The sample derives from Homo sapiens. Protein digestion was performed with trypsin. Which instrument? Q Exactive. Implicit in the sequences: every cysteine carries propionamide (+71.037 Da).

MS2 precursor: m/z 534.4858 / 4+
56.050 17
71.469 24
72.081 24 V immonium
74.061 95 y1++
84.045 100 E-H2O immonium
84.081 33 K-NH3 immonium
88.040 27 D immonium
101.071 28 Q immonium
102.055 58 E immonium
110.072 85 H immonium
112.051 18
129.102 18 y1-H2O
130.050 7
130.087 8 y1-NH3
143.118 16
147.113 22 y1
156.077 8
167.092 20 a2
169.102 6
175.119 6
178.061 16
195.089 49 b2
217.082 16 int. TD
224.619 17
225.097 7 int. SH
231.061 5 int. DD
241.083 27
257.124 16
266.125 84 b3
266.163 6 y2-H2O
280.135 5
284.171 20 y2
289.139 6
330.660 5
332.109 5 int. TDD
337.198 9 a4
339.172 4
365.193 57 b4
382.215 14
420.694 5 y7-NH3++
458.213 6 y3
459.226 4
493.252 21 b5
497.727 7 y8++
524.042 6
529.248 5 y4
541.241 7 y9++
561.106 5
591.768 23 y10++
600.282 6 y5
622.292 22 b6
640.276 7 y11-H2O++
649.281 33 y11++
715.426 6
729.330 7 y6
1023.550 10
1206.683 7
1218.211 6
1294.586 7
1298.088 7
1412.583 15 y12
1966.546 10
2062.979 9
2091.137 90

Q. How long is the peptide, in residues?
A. Its length is 19 residues.

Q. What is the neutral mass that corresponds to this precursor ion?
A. With 1.00728 as the proton mass, (m/z − 1.00728) × 4 = 2133.914 Da.

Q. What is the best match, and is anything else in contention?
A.
1) GHAVQETDDTSHQEAACHK [99%]

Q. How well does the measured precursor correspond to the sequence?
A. A theoretical m/z of 534.4856 puts the error at +0.3 ppm.

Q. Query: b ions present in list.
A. b2, b3, b4, b5 and b6.

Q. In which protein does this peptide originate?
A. Alpha-1-antiproteinase (SERPINA1, P34955, Bos taurus), residues 29 to 47.

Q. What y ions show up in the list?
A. y1, y2, y3, y4, y5, y6, y8, y9, y10, y11 and y12.